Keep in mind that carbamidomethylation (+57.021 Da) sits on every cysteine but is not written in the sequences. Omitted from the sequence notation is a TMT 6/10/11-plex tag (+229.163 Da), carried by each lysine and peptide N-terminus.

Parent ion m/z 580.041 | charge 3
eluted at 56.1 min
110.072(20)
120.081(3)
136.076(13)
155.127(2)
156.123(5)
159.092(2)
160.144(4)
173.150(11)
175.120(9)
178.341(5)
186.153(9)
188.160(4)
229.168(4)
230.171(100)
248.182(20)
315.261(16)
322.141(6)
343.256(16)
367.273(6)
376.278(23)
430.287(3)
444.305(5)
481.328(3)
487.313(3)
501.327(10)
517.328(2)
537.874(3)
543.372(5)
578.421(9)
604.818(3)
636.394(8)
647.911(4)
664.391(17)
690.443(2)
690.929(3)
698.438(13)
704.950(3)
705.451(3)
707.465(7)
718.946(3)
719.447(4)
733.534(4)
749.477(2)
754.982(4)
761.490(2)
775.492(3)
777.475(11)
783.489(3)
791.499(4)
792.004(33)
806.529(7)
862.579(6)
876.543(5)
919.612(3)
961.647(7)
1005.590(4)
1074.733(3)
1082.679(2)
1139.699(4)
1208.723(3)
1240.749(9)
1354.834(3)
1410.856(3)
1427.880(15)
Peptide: ITGYIVEKK [0.99]
Modifications: only the fixed ones; Intensity explained: 54%; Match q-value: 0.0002; Species: Homo sapiens; Measured neutral mass: 1737.101 Da; Order taken from the database: none
Labelled peaks: 376.278 -> y1, 733.534 -> y2, 367.273 -> y2^2, 862.579 -> y3, 961.647 -> y4, 481.328 -> y4^2, 1074.733 -> y5, 537.874 -> y5^2, 647.911 -> y7^2, 698.438 -> y8^2, 343.256 -> b1, 444.305 -> b2, 501.327 -> b3, 664.391 -> b4, 777.475 -> b5, 876.543 -> b6, 1005.590 -> b7, 315.261 -> a1, 636.394 -> a4, 749.477 -> a5, 322.141 -> internal TGY, 136.076 -> imm(Y), 230.171 -> intact tag

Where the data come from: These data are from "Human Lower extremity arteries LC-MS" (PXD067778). The biological source of the sample is Homo sapiens. Sample conditions: material: lower extremity artery. The protease here was trypsin. Acquisition: HCD on TripleTOF 5600.